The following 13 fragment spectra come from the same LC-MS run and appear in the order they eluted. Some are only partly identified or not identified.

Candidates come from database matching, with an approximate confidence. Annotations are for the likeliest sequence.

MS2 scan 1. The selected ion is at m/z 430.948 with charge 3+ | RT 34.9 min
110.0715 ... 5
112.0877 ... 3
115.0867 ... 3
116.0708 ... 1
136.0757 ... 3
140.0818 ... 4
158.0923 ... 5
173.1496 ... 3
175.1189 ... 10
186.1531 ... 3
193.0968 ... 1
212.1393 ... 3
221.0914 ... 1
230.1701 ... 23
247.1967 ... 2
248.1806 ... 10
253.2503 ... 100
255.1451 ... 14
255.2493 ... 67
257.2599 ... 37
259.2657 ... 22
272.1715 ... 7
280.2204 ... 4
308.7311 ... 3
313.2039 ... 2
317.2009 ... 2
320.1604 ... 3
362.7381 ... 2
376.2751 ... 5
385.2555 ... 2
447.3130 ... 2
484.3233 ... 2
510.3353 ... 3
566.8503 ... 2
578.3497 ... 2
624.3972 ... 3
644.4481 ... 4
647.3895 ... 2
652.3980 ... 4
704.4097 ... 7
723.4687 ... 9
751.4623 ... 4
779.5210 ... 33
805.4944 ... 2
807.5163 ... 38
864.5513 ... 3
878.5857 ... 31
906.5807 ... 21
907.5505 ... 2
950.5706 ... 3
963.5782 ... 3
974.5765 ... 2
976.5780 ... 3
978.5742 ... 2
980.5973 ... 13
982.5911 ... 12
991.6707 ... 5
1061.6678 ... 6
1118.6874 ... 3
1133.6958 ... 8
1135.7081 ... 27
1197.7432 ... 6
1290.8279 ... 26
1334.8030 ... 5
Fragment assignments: 175.1189: y1 +R | 272.1715: y2 +P | 385.2555: y3 +L | 484.3233: y4 +V | 647.3895: y5 +Y | 704.4097: y6 +G | 644.4481: b2 +[TMT6plex]-K[TMT6plex]G | 807.5163: b3 +Y | 906.5807: b4 +V | 510.3353: b5++ +L | 158.0923: y1-NH3 | 255.1451: y2-NH3 | 779.5210: a3 | 878.5857: a4 | 1290.8279: parent | 320.1604: int GYV | 112.0877: R-NH3 immonium | 136.0757: Y immonium | 230.1701: intact tag
Candidate: [TMT6plex]-K[TMT6plex]GYVLPR
Confidence in the match: very strong
PTMs: a TMT 6/10/11-plex tag on the N-terminus and a TMT 6/10/11-plex tag on K1
Share of listed intensity explained: 37%
Measured neutral mass: 1289.822 Da
Stretches of unproven order: none

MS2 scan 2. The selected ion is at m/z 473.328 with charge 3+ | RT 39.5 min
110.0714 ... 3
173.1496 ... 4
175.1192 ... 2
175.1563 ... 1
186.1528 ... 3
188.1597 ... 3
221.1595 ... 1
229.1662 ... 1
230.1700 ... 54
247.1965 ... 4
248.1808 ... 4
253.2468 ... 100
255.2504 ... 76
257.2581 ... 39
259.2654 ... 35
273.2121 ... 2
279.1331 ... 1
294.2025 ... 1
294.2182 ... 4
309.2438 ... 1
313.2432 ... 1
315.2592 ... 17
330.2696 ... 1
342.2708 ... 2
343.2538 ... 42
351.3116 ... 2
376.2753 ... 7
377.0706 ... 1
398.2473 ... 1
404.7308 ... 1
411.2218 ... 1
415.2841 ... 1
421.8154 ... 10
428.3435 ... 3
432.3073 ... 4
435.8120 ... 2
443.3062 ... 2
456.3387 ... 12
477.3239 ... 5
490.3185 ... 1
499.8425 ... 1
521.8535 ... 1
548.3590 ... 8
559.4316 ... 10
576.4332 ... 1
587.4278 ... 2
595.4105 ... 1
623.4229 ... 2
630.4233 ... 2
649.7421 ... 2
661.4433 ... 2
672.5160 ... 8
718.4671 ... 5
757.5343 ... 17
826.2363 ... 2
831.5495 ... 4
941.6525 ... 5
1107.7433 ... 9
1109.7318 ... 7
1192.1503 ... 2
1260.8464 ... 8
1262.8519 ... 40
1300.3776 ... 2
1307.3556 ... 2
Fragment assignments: 376.2753: y1 +K[TMT6plex] | 477.3239: y2 +T | 548.3590: y3 +A | 661.4433: y4 +I | 718.4671: y5 +G | 831.5495: y6 +L | 587.4278: b1 +[TMT6plex]-K[TMT6plex] | 294.2182: b1++ | 757.5343: b3 +LG | 435.8120: b4++ +I | 941.6525: b5 +A | 521.8535: b6++ +T | 559.4316: a1 | 672.5160: a2 | 230.1700: intact tag
Candidate: [TMT6plex]-K[TMT6plex]LGIATK[TMT6plex]
Confidence in the match: strong
PTMs: a TMT 6/10/11-plex tag on the N-terminus, a TMT 6/10/11-plex tag on K1 and a TMT 6/10/11-plex tag on K7
Share of listed intensity explained: 22%
Measured neutral mass: 1416.962 Da
Stretches of unproven order: none

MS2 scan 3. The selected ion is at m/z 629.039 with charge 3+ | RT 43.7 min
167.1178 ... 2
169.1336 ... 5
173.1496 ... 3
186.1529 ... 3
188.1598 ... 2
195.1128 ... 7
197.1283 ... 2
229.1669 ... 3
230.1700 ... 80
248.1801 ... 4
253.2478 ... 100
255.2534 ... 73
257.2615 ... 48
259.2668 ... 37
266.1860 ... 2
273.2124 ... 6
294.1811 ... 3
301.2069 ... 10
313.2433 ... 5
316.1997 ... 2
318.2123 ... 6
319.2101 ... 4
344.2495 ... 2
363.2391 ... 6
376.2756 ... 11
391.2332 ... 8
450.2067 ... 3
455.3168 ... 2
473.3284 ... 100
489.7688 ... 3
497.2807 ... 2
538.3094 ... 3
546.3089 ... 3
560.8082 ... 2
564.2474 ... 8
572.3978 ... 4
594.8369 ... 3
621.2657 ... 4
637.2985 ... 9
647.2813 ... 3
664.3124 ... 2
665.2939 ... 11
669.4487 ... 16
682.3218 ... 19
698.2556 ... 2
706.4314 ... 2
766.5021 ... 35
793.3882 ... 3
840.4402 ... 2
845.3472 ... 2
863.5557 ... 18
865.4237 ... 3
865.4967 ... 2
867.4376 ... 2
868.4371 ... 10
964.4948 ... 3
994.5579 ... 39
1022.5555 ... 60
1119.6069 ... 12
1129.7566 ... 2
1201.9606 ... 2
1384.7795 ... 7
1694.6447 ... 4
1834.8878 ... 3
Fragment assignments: 376.2756: y1 +K[+229.1629] | 473.3284: y2 +P | 572.3978: y3 +V | 669.4487: y4 +P | 766.5021: y5 +P | 863.5557: y6 +P | 301.2069: b1 +[+229.1629]-A | 450.2067: b2 +C[+45.9877] | 564.2474: b3 +N | 665.2939: b4 +T | 1022.5555: b5 +K[+229.1629] | 1119.6069: b6 +P | 455.3168: y2-H2O | 647.2813: b4-H2O | 273.2124: a1 | 637.2985: a4 | 994.5579: a5 | 294.1811: int PPV | 391.2332: int PPPV | 230.1700: intact tag
Candidate: [+229.1629]-AC[+45.9877]NTK[+229.1629]PPPVPK[+229.1629]
Confidence in the match: strong
Measured neutral mass: 1884.095 Da

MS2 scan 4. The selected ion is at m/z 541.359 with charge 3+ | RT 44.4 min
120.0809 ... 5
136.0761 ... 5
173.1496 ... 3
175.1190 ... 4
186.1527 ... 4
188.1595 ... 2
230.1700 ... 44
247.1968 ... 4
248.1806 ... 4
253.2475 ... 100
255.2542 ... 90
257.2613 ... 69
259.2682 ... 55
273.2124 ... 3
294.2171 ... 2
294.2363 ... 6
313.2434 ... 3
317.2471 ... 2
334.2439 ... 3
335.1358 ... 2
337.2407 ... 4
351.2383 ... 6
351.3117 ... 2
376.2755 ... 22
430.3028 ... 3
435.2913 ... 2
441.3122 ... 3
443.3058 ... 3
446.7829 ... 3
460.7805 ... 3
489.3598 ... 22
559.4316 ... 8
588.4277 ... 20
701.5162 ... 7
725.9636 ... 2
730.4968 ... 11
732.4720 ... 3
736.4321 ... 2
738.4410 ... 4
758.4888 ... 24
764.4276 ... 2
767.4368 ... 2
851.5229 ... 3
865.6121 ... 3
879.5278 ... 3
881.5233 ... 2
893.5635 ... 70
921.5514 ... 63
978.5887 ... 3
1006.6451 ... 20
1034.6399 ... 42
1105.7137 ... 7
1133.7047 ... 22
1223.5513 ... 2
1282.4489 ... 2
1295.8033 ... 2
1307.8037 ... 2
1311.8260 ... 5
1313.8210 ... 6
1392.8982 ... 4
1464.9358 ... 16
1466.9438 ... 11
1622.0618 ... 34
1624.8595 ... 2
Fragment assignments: 376.2755: y1 +K[TMT6plex] | 489.3598: y2 +I | 588.4277: y3 +V | 701.5162: y4 +I | 294.2171: b1++ +[TMT6plex]-K[TMT6plex] | 351.2383: b2++ +N | 758.4888: b3 +G | 921.5514: b4 +Y | 1034.6399: b5 +I | 1133.7047: b6 +V | 559.4316: a1 | 730.4968: a3 | 893.5635: a4 | 1006.6451: a5 | 1105.7137: a6 | 1622.0618: parent | 335.1358: int NGY | 136.0761: Y immonium | 230.1700: intact tag
Candidate: [TMT6plex]-K[TMT6plex]NGYIVIK[TMT6plex]
Confidence in the match: very strong
PTMs: a TMT 6/10/11-plex tag on the N-terminus, a TMT 6/10/11-plex tag on K1 and a TMT 6/10/11-plex tag on K8
Share of listed intensity explained: 48%
Measured neutral mass: 1621.055 Da
Stretches of unproven order: none

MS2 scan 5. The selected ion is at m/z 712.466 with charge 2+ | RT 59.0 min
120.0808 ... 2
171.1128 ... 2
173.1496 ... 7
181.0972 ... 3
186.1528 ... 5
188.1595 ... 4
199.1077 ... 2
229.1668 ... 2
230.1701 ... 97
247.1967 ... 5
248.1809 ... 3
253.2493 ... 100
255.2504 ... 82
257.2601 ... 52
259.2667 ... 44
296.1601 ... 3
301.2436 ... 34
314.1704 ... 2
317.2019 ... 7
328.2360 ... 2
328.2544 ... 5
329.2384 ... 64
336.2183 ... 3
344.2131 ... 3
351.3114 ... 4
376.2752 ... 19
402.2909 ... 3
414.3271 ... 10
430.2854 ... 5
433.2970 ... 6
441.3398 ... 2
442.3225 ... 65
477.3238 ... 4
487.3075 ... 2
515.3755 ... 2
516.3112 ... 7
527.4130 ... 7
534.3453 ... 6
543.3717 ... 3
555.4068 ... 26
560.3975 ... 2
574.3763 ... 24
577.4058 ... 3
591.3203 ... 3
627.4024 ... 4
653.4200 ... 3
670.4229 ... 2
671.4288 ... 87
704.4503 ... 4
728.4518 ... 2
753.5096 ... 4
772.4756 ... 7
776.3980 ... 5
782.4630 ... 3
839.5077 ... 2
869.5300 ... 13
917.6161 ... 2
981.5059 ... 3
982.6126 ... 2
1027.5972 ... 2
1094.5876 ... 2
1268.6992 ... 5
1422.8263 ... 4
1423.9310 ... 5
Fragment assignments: 376.2752: y1 +K[TMT6plex] | 477.3238: y2 +T | 574.3763: y3 +P | 671.4288: y4 +P | 336.2183: y4++ | 772.4756: y5 +T | 869.5300: y6 +P | 982.6126: y7 +L | 329.2384: b1 +[TMT6plex]-V | 442.3225: b2 +L | 555.4068: b3 +L | 753.5096: b5 +PT | 653.4200: y4-H2O | 301.2436: a1 | 414.3271: a2 | 527.4130: a3 | 1423.9310: parent | 171.1128: int PT-CO | 181.0972: int PT-H2O | 199.1077: int PT | 296.1601: int PTP | 230.1701: intact tag
Candidate: [TMT6plex]-VLLPTPPTK[TMT6plex]
Confidence in the match: very strong
PTMs: a TMT 6/10/11-plex tag on the N-terminus and a TMT 6/10/11-plex tag on K9
Share of listed intensity explained: 54%
Measured neutral mass: 1422.917 Da
Stretches of unproven order: none

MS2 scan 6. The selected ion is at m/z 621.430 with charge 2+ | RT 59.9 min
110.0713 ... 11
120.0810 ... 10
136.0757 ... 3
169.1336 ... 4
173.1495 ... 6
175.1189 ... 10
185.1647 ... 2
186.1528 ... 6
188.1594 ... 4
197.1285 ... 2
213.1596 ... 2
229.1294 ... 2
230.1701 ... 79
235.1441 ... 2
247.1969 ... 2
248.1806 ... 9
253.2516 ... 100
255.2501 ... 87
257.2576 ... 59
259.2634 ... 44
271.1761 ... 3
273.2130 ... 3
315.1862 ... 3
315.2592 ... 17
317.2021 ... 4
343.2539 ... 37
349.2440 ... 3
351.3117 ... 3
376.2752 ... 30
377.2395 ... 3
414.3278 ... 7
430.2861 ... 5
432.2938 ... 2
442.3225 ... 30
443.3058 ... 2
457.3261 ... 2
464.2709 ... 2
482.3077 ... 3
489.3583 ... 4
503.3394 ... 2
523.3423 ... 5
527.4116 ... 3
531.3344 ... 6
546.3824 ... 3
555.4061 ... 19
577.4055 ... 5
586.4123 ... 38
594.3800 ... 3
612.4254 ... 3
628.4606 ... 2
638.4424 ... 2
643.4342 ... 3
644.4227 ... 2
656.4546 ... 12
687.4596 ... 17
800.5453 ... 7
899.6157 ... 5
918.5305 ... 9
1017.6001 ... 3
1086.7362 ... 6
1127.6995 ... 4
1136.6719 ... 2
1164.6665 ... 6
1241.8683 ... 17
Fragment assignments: 376.2752: y1 +K[TMT6plex] | 489.3583: y2 +I | 586.4123: y3 +P | 687.4596: y4 +T | 800.5453: y5 +I | 899.6157: y6 +V | 343.2539: b1 +[TMT6plex]-L | 442.3225: b2 +V | 555.4061: b3 +I | 656.4546: b4 +T | 638.4424: b4-H2O | 315.2592: a1 | 414.3278: a2 | 527.4116: a3 | 628.4606: a4 | 612.4254: parent-H2O++ | 230.1701: intact tag
Candidate: [TMT6plex]-LVITPIK[TMT6plex]
Confidence in the match: very strong
PTMs: a TMT 6/10/11-plex tag on the N-terminus and a TMT 6/10/11-plex tag on K7
Share of listed intensity explained: 39%
Measured neutral mass: 1240.845 Da
Stretches of unproven order: none

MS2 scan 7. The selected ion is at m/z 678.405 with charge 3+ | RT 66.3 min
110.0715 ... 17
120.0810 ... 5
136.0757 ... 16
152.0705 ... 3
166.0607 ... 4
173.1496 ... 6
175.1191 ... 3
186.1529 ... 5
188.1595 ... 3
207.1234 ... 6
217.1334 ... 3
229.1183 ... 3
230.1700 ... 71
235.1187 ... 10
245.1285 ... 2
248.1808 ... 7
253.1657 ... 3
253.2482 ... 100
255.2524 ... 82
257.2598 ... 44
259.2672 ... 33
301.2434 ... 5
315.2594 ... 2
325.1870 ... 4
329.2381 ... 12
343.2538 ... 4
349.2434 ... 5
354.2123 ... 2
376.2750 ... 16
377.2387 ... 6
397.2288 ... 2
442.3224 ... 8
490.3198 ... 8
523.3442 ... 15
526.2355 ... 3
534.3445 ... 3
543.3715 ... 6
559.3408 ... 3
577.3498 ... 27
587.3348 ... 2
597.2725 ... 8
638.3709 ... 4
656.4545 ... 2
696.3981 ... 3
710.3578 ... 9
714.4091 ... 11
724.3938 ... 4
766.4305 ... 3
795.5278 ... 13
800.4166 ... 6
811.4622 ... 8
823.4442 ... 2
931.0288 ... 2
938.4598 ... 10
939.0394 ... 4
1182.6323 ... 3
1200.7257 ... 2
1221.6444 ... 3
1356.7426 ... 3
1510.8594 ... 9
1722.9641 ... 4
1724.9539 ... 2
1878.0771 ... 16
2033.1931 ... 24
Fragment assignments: 376.2750: y1 +K[TMT6plex] | 523.3442: y2 +F | 638.3709: y3 +D | 766.4305: y4 +Q | 1221.6444: y8 | 329.2381: b1 +[TMT6plex]-V | 442.3224: b2 +I | 543.3715: b3 +T | 656.4545: b4 +L | 1510.8594: b11 | 795.5278: b5-NH3 | 301.2434: a1 | 2033.1931: parent | 120.0810: F immonium | 230.1700: intact tag
Candidate: [TMT6plex]-VITLRPLNMQDFK[TMT6plex]
Confidence in the match: strong
PTMs: a TMT 6/10/11-plex tag on the N-terminus and a TMT 6/10/11-plex tag on K13
Share of listed intensity explained: 28%
Measured neutral mass: 2032.193 Da
Stretches of unproven order: P6-M9

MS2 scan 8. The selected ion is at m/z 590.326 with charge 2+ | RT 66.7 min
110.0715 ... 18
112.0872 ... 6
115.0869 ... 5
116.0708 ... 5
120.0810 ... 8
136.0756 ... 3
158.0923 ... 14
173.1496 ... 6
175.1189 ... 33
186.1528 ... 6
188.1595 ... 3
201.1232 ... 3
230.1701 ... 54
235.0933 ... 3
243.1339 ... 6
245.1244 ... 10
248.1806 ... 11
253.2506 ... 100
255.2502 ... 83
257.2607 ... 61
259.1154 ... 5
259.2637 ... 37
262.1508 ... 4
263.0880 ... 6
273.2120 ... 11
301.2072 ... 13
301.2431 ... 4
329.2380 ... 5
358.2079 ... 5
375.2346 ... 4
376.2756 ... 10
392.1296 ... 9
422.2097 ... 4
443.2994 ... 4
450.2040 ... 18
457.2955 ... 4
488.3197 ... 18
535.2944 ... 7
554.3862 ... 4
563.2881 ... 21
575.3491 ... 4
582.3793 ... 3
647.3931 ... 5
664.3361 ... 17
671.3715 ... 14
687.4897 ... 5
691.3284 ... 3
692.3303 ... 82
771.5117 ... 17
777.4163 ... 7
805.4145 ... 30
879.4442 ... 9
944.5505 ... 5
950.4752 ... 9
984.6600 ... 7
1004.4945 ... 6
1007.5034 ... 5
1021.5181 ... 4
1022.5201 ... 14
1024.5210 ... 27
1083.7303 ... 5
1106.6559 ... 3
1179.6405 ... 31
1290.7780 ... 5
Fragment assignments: 175.1189: y1 +R | 262.1508: y2 +S | 375.2346: y3 +L | 488.3197: y4 +L | 879.4442: y7 +C[+45.9877]LE | 301.2072: b1 +[+229.1629]-A | 450.2040: b2 +C[+45.9877] | 563.2881: b3 +L | 692.3303: b4 +E | 805.4145: b5 +L | 158.0923: y1-NH3 | 245.1244: y2-NH3 | 358.2079: y3-NH3 | 273.2120: a1 | 422.2097: a2 | 535.2944: a3 | 664.3361: a4 | 777.4163: a5 | 1179.6405: parent | 392.1296: int C[+45.9877]LE | 112.0872: R-NH3 immonium | 230.1701: intact tag
Candidate: [+229.1629]-AC[+45.9877]LELLSR
Confidence in the match: strong
Measured neutral mass: 1178.637 Da

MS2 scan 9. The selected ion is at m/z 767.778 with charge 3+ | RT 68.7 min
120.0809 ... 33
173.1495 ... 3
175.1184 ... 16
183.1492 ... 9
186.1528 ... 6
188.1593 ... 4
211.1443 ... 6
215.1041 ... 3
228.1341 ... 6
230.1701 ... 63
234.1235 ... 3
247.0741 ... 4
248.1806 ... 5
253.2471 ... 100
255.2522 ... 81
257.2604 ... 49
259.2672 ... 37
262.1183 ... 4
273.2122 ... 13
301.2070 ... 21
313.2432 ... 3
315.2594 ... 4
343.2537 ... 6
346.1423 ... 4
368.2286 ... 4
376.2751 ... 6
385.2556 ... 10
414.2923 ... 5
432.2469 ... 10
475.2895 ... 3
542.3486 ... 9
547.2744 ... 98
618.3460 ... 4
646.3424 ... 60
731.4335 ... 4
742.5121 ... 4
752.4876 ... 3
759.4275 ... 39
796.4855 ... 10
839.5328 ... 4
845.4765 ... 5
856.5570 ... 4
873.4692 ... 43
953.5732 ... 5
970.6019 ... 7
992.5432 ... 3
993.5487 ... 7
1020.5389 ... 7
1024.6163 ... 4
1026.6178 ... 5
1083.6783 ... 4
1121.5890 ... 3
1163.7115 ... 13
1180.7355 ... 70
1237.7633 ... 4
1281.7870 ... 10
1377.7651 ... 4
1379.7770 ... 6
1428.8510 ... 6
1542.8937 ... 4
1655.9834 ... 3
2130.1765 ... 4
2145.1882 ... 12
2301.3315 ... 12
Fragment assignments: 175.1184: y1 +R | 385.2556: y3 +PI | 742.5121: y4 +K[TMT6plex] | 856.5570: y5 +N | 970.6019: y6 +N | 1083.6783: y7 +L | 542.3486: y7++ | 1180.7355: y8 +P | 1281.7870: y9 +T | 1428.8510: y10 +F | 1542.8937: y11 +N | 1655.9834: y12 +L | 301.2070: b1 +[TMT6plex]-A | 432.2469: b2 +M | 547.2744: b3 +D | 646.3424: b4 +V | 759.4275: b5 +L | 873.4692: b6 +N | 1020.5389: b7 +F | 1121.5890: b8 +T | 368.2286: y3-NH3 | 839.5328: y5-NH3 | 953.5732: y6-NH3 | 1163.7115: y8-NH3 | 992.5432: y15-NH3++ | 273.2122: a1 | 618.3460: a4 | 731.4335: a5 | 845.4765: a6 | 183.1492: int PL-CO | 211.1443: int PL | 215.1041: int DV | 228.1341: int LN | 234.1235: int NF-CO | 247.0741: int MD | 262.1183: int NF | 346.1423: int MDV | 796.4855: int PLNNK[TMT6plex] | 120.0809: F immonium | 230.1701: intact tag
Candidate: [TMT6plex]-AMDVLNFTPLNNK[TMT6plex]PIR
Confidence in the match: very strong
PTMs: a TMT 6/10/11-plex tag on the N-terminus and a TMT 6/10/11-plex tag on K13
Share of listed intensity explained: 63%
Measured neutral mass: 2300.312 Da
Stretches of unproven order: P14-I15

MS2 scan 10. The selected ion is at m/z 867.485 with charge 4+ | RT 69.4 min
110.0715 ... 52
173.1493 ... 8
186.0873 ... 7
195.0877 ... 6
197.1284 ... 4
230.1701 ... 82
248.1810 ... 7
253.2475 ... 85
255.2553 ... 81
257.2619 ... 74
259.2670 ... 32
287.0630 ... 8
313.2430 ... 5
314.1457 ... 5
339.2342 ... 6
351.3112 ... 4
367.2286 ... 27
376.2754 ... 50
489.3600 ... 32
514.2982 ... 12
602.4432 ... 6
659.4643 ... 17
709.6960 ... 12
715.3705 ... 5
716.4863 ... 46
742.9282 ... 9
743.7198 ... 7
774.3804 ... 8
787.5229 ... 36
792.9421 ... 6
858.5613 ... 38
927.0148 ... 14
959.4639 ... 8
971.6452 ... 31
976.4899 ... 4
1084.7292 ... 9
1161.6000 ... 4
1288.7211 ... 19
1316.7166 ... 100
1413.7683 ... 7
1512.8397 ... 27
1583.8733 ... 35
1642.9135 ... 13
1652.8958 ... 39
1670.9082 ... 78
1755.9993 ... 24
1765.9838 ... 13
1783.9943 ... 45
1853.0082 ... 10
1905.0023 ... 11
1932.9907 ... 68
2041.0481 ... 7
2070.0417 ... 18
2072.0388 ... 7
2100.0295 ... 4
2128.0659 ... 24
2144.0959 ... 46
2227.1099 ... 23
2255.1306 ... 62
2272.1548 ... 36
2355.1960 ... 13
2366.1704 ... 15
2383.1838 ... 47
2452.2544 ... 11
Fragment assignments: 376.2754: y1 +K[+229.1629] | 489.3600: y2 +L | 602.4432: y3 +L | 659.4643: y4 +G | 716.4863: y5 +G | 787.5229: y6 +A | 858.5613: y7 +A | 971.6452: y8 +L | 1084.7292: y9 +I | 367.2286: b1 +[+229.1629]-H | 514.2982: b2 +F | 774.3804: b4 +ME | 959.4639: b6 +AN | 1316.7166: b7 +K[+229.1629] | 1413.7683: b8 +P | 1512.8397: b9 +V | 1583.8733: b10 +A | 1670.9082: b11 +S | 1783.9943: b12 +I | 1932.9907: b13 +C[+45.9877] | 2070.0417: b14 +H | 709.6960: b15+++ +G | 2255.1306: b16 +Q | 2383.1838: b17 +Q | 1652.8958: b11-H2O | 1765.9838: b12-H2O | 2366.1704: b17-NH3 | 339.2342: a1 | 1288.7211: a7 | 1642.9135: a11 | 1755.9993: a12 | 1905.0023: a13 | 2355.1960: a17 | 186.0873: int AN | 195.0877: int HG | 197.1284: int PV | 287.0630: int C[+45.9877]H | 314.1457: int GQQ | 110.0715: H immonium | 230.1701: intact tag
Candidate: [+229.1629]-HFMEANK[+229.1629]PVASIC[+45.9877]HGQQILAAGGLLK[+229.1629]
Confidence in the match: strong
Measured neutral mass: 3465.911 Da

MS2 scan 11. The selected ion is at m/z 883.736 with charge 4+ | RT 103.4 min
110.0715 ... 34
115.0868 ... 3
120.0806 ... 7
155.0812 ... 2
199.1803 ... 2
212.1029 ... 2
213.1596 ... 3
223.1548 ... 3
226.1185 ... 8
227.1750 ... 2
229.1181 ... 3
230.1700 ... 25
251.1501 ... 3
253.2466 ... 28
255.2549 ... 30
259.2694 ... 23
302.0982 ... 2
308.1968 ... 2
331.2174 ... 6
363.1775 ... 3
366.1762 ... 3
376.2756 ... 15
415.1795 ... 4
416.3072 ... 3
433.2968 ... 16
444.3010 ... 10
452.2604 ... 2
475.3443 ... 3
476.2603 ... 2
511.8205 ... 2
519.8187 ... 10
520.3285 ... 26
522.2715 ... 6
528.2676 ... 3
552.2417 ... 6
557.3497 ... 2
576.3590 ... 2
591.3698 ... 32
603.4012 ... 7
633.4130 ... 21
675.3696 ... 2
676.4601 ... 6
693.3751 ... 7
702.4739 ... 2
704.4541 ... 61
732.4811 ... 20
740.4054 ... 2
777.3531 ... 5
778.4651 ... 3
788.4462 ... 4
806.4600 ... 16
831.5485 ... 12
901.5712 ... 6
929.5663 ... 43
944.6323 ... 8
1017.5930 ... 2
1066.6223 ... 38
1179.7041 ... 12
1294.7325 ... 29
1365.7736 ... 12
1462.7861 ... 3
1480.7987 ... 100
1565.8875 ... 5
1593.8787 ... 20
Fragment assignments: 376.2756: y1 +K[TMT6plex] | 475.3443: y2 +V | 603.4012: y4 +GA | 702.4739: y5 +V | 1017.5930: y8 +PSM | 675.3696: y12++ | 331.2174: b1 +[TMT6plex]-T | 693.3751: b4 +QFS | 806.4600: b5 +L | 452.2604: y7-NH3++ | 788.4462: b5-H2O | 778.4651: a5 | 120.0806: F immonium | 230.1700: intact tag
Candidate: [TMT6plex]-TQFSLPPLMTLILGEPGTGGSSTPSMVGAVK[TMT6plex]
Confidence in the match: strong
PTMs: a TMT 6/10/11-plex tag on the N-terminus and a TMT 6/10/11-plex tag on K31
Share of listed intensity explained: 13%
Measured neutral mass: 3530.915 Da
Stretches of unproven order: Q2-S4, P6-G19, G20-T23, P24-M26, G28-A29

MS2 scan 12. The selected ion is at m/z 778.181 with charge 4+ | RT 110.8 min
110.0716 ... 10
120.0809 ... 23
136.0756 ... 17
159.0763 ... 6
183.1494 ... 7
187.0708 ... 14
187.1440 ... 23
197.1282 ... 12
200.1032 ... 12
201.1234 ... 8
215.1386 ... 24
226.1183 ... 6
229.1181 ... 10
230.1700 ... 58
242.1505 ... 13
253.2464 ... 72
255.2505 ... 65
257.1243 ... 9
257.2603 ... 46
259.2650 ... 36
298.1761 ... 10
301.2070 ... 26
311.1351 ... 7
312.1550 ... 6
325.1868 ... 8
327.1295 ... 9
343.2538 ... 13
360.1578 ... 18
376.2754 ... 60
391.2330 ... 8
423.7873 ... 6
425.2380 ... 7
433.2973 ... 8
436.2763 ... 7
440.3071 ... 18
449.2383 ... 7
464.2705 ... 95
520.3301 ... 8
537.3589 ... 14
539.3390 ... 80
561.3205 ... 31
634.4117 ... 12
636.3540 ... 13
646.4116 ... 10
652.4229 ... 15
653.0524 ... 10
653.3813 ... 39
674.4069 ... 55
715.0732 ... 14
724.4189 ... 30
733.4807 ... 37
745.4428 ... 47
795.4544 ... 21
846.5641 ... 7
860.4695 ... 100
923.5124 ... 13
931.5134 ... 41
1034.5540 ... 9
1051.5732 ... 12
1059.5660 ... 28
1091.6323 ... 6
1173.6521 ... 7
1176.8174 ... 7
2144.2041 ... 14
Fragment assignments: 376.2754: y1 +K[TMT6plex] | 539.3390: y2 +Y | 653.3813: y3 +N | 724.4189: y4 +A | 795.4544: y5 +A | 923.5124: y6 +Q | 1051.5732: y7 +Q | 301.2070: b1 +[TMT6plex]-A | 464.2705: b2 +Y | 561.3205: b3 +P | 674.4069: b4 +L | 745.4428: b5 +A | 860.4695: b6 +D | 931.5134: b7 +A | 1059.5660: b8 +Q | 636.3540: y3-NH3 | 1034.5540: y7-NH3 | 436.2763: a2 | 646.4116: a4 | 159.0763: int AD-CO | 187.0708: int AD | 187.1440: int LT-CO | 197.1282: int LT-H2O | 200.1032: int AQ | 201.1234: int DL-CO | 215.1386: int LT | 229.1181: int DL | 242.1505: int QL | 257.1243: int QQ | 360.1578: int IMD | 136.0756: Y immonium | 230.1700: intact tag
Candidate: [TMT6plex]-AYPLADAQLTITIMDLVQQAANYK[TMT6plex]
Confidence in the match: very strong
PTMs: a TMT 6/10/11-plex tag on the N-terminus and a TMT 6/10/11-plex tag on K24
Share of listed intensity explained: 64%
Measured neutral mass: 3108.695 Da
Stretches of unproven order: L9-V17

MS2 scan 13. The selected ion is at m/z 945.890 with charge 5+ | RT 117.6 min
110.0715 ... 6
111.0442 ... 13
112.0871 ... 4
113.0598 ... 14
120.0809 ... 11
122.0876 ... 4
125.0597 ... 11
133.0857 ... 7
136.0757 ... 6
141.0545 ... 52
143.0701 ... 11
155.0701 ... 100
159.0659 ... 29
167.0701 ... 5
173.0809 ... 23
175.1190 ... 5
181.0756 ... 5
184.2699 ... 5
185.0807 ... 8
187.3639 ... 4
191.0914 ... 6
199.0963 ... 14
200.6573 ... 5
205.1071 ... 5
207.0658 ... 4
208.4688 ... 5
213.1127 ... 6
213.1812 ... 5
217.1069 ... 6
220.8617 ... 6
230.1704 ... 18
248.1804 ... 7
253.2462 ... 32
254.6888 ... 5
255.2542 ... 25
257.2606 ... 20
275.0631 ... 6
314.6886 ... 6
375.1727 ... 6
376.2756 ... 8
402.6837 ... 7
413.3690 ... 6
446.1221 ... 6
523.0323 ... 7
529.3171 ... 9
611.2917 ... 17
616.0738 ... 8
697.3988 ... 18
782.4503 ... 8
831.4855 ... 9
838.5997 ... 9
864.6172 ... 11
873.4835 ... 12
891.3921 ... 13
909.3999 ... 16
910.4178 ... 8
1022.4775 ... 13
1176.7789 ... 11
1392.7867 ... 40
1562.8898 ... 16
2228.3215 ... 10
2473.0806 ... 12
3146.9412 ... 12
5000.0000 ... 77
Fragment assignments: 376.2756: y1 +K[+229.1629] | 1392.7867: y8 | 1562.8898: y10 +GI | 831.4855: y11++ +V | 529.3171: b3 +[+229.1629]-AVE | 909.3999: b7 | 1022.4775: b8 +I | 891.3921: b7-H2O | 110.0715: H immonium | 120.0809: F immonium | 230.1704: intact tag
Candidate: [+229.1629]-AVEC[+45.9877]SGSIQAIISAFEC[+45.9877]VHDGWGVAVLVGIPNK[+229.1629]DDAFK[+229.1629]
Confidence in the match: weak
Measured neutral mass: 4724.414 Da

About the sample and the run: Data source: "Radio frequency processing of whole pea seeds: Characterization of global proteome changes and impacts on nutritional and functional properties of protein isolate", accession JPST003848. The biological material was derived from Lathyrus oleraceus subsp. oleraceus. Protein isolate from pea seeds, TMT labelling, fractionation into 8 fractions per plex, LC-MS/MS on Q Exactive. Experimental condition: material: seed protein isolate. Peptides were generated by digestion with trypsin. Mass spectrometer used: Q Exactive.